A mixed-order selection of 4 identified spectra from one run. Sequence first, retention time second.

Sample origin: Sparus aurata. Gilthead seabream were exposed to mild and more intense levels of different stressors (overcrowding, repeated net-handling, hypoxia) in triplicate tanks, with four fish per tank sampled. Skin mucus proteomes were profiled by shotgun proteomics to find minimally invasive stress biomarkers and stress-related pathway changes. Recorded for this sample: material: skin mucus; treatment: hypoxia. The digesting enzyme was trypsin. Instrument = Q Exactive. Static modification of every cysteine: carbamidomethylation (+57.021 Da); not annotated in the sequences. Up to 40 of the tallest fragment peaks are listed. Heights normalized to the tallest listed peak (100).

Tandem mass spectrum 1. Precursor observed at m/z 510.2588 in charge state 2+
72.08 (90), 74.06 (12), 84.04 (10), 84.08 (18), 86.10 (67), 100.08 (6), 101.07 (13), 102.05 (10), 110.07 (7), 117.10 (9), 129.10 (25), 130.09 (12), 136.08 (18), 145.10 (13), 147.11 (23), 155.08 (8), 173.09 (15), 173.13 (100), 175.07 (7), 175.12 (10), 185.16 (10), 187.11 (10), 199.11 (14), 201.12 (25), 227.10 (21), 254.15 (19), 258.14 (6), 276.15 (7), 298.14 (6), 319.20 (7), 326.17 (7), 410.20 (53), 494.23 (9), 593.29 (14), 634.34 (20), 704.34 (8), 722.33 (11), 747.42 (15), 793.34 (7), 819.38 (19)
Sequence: TVPEVSMEK
P(correct): 99%
Identified fragments:
imm V	72.08
a1	74.06
imm E-H2O	84.04
imm K-NH3	84.08
imm E	102.05
y1-H2O	129.10
y1-NH3	130.09
y1	147.11
a2	173.13
internal VS	187.11
internal PE-CO	199.11
b2	201.12
internal PE	227.10
y2-H2O	258.14
y2	276.15
internal VPE	326.17
y7++	410.20
y4	494.23
y5	593.29
y6	722.33
y7	819.38
Eluted at 35.9 min

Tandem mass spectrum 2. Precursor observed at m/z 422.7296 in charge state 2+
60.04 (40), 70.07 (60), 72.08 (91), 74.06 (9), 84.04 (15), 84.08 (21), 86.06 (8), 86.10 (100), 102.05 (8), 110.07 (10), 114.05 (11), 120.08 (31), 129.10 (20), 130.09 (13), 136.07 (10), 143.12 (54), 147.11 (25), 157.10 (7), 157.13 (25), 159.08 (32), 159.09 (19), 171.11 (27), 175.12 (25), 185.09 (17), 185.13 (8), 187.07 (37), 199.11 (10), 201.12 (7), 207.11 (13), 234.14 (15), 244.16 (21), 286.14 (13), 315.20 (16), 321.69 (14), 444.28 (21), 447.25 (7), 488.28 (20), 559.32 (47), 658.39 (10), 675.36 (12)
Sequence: DAVAALER
P(correct): 99%
Identified fragments:
imm V	72.08
imm E-H2O	84.04
imm L/I	86.10
imm E	102.05
a2	159.08
y1	175.12
b2	187.07
b3	286.14
y4	488.28
y5	559.32
y6	658.39
Eluted at 40.8 min

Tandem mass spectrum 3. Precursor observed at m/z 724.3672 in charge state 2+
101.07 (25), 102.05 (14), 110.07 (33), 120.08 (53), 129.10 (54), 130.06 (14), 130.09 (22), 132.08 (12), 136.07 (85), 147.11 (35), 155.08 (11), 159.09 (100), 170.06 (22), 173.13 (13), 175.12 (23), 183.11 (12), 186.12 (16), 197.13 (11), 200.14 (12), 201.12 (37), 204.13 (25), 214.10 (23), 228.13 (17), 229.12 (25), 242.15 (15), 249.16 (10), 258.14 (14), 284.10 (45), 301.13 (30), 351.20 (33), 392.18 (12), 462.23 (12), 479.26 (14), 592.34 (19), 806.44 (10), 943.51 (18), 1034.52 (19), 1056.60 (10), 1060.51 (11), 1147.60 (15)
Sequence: WNLNNDVLQFGK
P(correct): 99%
Identified fragments:
imm Q	101.07
imm F	120.08
y1-H2O	129.10
y1-NH3	130.09
y1	147.11
imm W	159.09
y2-H2O	186.12
internal NL-CO	200.14
y2	204.13
internal NL	228.13
internal LQ	242.15
b2-NH3	284.10
b2	301.13
y3	351.20
y4-NH3	462.23
y4	479.26
y5	592.34
y7	806.44
y9	1034.52
y10	1147.60
Eluted at 121.6 min

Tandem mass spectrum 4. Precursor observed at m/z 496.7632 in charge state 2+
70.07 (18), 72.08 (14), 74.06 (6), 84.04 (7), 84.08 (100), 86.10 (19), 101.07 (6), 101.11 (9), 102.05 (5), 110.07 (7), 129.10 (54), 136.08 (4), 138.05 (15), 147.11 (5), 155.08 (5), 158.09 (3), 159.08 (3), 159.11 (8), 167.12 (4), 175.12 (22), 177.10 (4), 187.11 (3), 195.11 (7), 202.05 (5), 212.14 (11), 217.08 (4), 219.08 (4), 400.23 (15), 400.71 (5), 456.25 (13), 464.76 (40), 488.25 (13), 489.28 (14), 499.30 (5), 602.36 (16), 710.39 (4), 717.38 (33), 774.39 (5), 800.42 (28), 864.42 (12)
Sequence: KM(ox)DLSQVR
P(correct): 99%
Identified fragments:
imm V	72.08
imm Q-NH3	84.04
imm K-NH3	84.08
imm L/I	86.10
imm Q	101.07
a1	101.11
y1-NH3	158.09
y1	175.12
b2-CH4SO	212.14
precursor-CH4SO++	464.76
precursor-NH3++	488.25
y4	489.28
y5	602.36
y6	717.38
y7-CH4SO	800.42
y7	864.42
Eluted at 22.7 min